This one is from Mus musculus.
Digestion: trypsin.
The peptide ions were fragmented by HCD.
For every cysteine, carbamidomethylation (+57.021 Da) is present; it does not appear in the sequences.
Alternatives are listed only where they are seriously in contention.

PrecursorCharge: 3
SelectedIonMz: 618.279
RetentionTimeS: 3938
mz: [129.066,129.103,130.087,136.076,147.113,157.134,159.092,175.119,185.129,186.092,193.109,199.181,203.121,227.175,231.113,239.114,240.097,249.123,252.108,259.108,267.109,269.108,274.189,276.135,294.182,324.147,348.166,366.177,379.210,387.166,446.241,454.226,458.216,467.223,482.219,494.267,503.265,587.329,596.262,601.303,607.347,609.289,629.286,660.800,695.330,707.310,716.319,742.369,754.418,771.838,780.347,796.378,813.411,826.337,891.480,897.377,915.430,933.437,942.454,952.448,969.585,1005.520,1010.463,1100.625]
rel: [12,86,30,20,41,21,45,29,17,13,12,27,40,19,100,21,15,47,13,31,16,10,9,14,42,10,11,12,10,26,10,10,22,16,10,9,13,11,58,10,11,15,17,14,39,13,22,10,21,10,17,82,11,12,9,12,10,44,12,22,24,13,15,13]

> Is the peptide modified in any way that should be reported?
No, none.

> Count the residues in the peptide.
Length: 15 residues.

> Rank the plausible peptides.
EFQQSNWHTVGCGFR
Certainty: 99%

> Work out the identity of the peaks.
159.092  imm(W)
175.119  y1
249.123  a2
259.108  b2-H2O
348.166  y6 2+
379.210  y3
387.166  b3-H2O
458.216  y8-H2O 2+
467.223  y8 2+
596.262  y5
629.286  b10 2+
660.800  y11 2+
695.330  y6
716.319  y12-NH3 2+
780.347  y13-NH3 2+
796.378  y7
915.430  y8-H2O
933.437  y8

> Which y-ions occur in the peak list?
y1, y3, y5, y6, y7, y8 and y11.

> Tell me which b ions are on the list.
b10.

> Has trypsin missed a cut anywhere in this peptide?
None were missed.